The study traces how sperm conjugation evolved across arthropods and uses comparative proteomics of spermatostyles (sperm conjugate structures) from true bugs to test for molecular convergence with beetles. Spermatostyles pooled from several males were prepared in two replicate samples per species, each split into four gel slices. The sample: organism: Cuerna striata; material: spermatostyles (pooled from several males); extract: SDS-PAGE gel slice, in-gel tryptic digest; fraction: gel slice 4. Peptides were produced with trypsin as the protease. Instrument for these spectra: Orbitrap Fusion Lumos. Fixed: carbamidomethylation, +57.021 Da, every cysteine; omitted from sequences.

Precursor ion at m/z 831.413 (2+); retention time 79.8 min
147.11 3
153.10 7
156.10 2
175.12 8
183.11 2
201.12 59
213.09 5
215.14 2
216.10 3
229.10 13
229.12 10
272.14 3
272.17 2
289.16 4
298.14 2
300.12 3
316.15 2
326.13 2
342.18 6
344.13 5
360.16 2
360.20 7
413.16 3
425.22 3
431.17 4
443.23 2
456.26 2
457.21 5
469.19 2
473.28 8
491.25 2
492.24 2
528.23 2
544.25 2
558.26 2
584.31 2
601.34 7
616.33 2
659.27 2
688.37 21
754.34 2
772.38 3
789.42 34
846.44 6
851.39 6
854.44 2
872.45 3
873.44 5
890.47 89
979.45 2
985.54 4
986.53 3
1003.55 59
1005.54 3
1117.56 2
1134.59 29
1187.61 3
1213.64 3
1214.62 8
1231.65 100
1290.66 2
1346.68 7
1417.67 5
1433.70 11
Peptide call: DISDPMLTTSQLANR
Assignment confidence: 99%
Modifications: none; Calculated monoisotopic mass: 1660.8090 Da; Share of listed intensity explained: 89%; Cleavages seen: 13 of 14
Fragment ions:
175.12: y1
201.12: a2
213.09: int(DP)
215.14: int(LT)
216.10: int(SQ)
229.10: int(PM)
229.12: b2
272.14: y2-NH3
289.16: y2
298.14: b3-H2O
300.12: int(SDP)
316.15: b3
342.18: y3-H2O
344.13: int(DPM)
360.20: y3
413.16: b4-H2O
443.23: int(PMLT)
456.26: y4-NH3
457.21: int(DPML)
473.28: y4
528.23: b5
584.31: y5-NH3
601.34: y5
616.33: y11^2+
659.27: b6
688.37: y6
754.34: b7-H2O
789.42: y7
872.45: y8-H2O
873.44: y8-NH3
890.47: y8
985.54: y9-H2O
986.53: y9-NH3
1003.55: y9
1117.56: y10-NH3
1134.59: y10
1213.64: y11-H2O
1214.62: y11-NH3
1231.65: y11
1346.68: y12
1433.70: y13